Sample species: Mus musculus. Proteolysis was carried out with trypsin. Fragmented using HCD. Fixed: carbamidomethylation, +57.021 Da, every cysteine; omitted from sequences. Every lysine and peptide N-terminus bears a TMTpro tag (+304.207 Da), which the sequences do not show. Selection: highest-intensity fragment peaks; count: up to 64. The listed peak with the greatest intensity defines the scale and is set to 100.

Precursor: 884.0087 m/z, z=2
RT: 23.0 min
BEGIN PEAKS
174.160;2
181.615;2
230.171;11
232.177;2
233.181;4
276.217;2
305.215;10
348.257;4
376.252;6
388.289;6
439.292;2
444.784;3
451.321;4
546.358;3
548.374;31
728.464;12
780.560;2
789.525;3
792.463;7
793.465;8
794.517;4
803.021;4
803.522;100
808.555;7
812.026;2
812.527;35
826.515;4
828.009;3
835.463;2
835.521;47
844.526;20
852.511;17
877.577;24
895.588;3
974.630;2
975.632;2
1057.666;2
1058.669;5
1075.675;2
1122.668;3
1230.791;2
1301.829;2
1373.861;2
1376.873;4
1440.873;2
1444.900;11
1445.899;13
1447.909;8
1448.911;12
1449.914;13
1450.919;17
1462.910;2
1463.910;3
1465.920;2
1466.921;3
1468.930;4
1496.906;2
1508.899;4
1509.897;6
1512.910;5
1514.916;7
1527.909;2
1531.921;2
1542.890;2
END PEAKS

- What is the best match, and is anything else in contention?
  1. AKS[+79.9663]PM[+15.9949]PK (confidence 0.99)

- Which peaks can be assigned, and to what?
  451.321 y1; 548.374 y2; 792.463 y4; 376.252 b1; 808.555 b2; 728.464 y4-CH4SO; 877.577 b3-H3PO4; 974.630 b4-H3PO4; 348.257 a1; 780.560 a2; 305.215 cleaved tag

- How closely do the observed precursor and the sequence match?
  Since the calculated m/z is 884.0064, the error works out to +2.6 ppm.